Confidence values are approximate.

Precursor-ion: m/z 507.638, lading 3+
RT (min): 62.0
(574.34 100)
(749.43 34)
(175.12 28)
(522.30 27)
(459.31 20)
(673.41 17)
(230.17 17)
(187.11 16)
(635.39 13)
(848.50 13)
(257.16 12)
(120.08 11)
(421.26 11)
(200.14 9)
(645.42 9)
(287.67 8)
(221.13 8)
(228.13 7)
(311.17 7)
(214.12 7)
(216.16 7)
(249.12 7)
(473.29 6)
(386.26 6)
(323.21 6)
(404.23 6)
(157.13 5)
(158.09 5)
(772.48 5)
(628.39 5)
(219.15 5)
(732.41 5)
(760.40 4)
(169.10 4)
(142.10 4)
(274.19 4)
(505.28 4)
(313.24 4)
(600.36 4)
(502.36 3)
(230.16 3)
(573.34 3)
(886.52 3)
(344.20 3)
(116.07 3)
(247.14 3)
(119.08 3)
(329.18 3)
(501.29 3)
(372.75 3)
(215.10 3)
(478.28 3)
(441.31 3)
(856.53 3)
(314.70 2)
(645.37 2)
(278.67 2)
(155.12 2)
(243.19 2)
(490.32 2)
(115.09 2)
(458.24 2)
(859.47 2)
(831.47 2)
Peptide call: TK[TMT6plex]DVVNITFVR, probability 99%
Mods: a TMT 6/10/11-plex tag on K2
Intensity explained: 82%
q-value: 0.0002
Protein: Adrenodoxin-like protein 2, mitochondrial (Fdx2, Q8SZA8)
Position in protein: 37-47
Protein's organism: Drosophila melanogaster
Observed mass: 1519.892 Da
Fragment ions: 574.34 = b3; 749.43 = y6; 175.12 = y1; 522.30 = y4; 459.31 = b2; 673.41 = b4; 230.17 = tag ion; 187.11 = internal DV-CO; 635.39 = y5; 848.50 = y7; 257.16 = y2-NH3; 120.08 = imm F; 421.26 = y3; 200.14 = internal NI-CO; 645.42 = a4; 287.67 = b3(2+); 221.13 = internal TF-CO; 228.13 = internal NI; 311.17 = internal NIT-H2O; 214.12 = internal VN; 249.12 = internal TF; 473.29 = internal K[TMT6plex]D; 404.23 = y3-NH3; 158.09 = y1-NH3; 772.48 = b5; 219.15 = internal FV-CO; 732.41 = y6-NH3; 274.19 = y2; 505.28 = y4-NH3; 230.16 = b2(2+); 886.52 = b6; 247.14 = internal FV; 329.18 = internal NIT; 215.10 = internal DV; 441.31 = b2-H2O; 278.67 = b3-H2O(2+); 831.47 = y7-NH3

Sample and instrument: This one is from Drosophila melanogaster. Sample conditions: extract: iPOND streptavidin pull-down of EdU-labelled nascent chromatin; multiplexed conditions: EdU pulse and thymidine chase replicates. Protease used: trypsin. Fragmented by HCD.